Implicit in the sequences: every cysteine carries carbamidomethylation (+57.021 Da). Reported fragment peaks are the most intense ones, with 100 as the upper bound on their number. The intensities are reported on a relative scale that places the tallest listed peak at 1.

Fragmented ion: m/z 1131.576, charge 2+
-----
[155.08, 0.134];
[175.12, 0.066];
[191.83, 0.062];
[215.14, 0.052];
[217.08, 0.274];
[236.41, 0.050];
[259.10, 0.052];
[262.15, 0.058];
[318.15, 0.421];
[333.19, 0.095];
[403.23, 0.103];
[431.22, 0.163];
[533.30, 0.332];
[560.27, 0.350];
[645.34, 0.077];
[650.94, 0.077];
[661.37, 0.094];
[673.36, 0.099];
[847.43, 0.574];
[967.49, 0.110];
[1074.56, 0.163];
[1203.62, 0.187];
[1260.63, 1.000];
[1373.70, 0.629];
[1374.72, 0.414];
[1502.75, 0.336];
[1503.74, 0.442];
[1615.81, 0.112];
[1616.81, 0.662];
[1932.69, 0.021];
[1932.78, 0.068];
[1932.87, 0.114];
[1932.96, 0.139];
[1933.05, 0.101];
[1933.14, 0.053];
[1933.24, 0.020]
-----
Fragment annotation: 175.12 -> y1 +R, 262.15 -> y2 +S, 333.19 -> y3 +A, 533.30 -> y5 +SL, 661.37 -> y6 +Q, 847.43 -> y7 +W, 1074.56 -> y9 +NI, 1203.62 -> y10 +E, 1260.63 -> y11 +G, 1373.70 -> y12 +L, 1502.75 -> y13 +E, 1932.96 -> y17, 217.08 -> b2 +SE, 155.08 -> int PG, 318.15 -> int PGY, 431.22 -> int IPGY, 560.27 -> int PGYLE
ID: SEIPGYLELGENIWQSLASR
Assignment confidence: almost certain, 99%
Elemental formula: C101H156N26O33 | Theoretical neutral mass: 2261.1328 Da | Explained intensity: 65% | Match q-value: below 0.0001 | Protein: Mannan endo-1,6-alpha-mannosidase (SMACR_01656, A0A8S8ZC70) | Species: Sordaria macrospora | Residues whose order the peaks leave open: S1-E2, P4-L7, N12-I13, S16-L17

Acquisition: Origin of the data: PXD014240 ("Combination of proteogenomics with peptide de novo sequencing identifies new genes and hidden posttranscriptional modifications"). Organism(s): Sordaria macrospora. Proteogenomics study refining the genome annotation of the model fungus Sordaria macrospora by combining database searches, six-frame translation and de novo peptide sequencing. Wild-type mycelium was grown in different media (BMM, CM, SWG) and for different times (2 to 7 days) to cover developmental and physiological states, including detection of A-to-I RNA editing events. Conditions of this sample: strain: R19027 (wild type); genotype: wild type; genome: PRJNA391581; material: mycelium; time: 7 days; medium: BMM liquid medium; method: trypsin digestion, pH 8. Proteins were proteolysed with trypsin.